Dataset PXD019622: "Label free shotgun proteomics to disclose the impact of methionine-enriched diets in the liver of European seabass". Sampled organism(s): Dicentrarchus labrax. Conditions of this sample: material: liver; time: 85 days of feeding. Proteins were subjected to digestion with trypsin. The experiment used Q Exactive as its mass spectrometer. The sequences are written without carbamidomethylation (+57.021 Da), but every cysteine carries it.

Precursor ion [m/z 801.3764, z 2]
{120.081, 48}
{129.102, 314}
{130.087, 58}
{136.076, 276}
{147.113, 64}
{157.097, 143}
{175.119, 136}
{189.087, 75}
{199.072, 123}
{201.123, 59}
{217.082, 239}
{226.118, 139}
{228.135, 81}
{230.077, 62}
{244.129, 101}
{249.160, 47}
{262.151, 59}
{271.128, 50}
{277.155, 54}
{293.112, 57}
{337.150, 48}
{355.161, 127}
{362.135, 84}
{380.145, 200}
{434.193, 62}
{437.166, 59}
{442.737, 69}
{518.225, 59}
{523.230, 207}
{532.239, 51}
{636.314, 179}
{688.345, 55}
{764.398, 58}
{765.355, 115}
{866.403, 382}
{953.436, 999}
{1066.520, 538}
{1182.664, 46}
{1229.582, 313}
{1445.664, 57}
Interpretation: GVSEYLSTEICTSR
Assignment confidence: 0.99
Other possibilities: none close
PTMs: only the fixed ones
Molecular formula: C66H108N18O26S
Theoretical neutral mass: 1600.7403 Da
Precursor error: -1.3 ppm
Matched intensity: 86%
Backbone bonds with an ion: 11 of 13
Residues the ladder does not order: G1-V2, C11-T12
Marked peaks: 129.10 [a2] | 136.08 [imm. Y] | 157.10 [b2] | 175.12 [y1] | 189.09 [internal ST] | 199.07 [internal SE-H2O] | 201.12 [internal LS] | 217.08 [internal SE] | 226.12 [b3-H2O] | 244.13 [b3] | 249.16 [internal YL-CO] | 262.15 [y2] | 277.16 [internal YL] | 293.11 [internal EY] | 355.16 [b4-H2O] | 362.14 [internal SEY-H2O] | 380.15 [internal SEY] | 518.23 [b5-H2O] | 523.23 [y4] | 636.31 [y5] | 765.36 [y6] | 866.40 [y7] | 953.44 [y8] | 1066.52 [y9] | 1229.58 [y10] | 1445.66 [y12]